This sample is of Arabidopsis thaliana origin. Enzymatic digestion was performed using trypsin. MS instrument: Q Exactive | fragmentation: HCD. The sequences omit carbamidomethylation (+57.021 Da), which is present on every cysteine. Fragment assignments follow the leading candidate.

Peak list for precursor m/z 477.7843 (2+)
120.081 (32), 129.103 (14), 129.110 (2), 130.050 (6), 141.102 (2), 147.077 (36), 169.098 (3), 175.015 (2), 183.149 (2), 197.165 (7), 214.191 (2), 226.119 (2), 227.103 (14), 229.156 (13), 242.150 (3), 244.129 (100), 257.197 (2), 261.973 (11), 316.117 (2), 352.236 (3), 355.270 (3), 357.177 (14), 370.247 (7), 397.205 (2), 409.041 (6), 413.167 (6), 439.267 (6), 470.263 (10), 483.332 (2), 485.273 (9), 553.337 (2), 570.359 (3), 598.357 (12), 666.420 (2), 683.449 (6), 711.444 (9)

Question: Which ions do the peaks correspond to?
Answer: y1 +Q = 147.077, y2 +P = 244.129, b3 +KLQ = 370.247, b4 +D = 485.273, b5 +I = 598.357, b6 +L = 711.444, y1-17 = 130.050, y2-18 = 226.119, y2-17 = 227.103, b3-18 = 352.236, a2 = 214.191, a5 = 570.359, a6 = 683.449, LQ internal = 242.150, LQD internal = 357.177, LQDI internal = 470.263

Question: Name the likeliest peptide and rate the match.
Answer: KLQDILPQ
P(correct): 99%

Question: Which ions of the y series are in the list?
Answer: y1 and y2.

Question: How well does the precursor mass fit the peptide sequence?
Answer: Theoretical m/z 477.7846; mass error -0.6 ppm.

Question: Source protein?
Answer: Nascent polypeptide-associated complex subunit beta (At1g73230, Q9CAT7), residues 92 to 99 (shared; other genes: 4).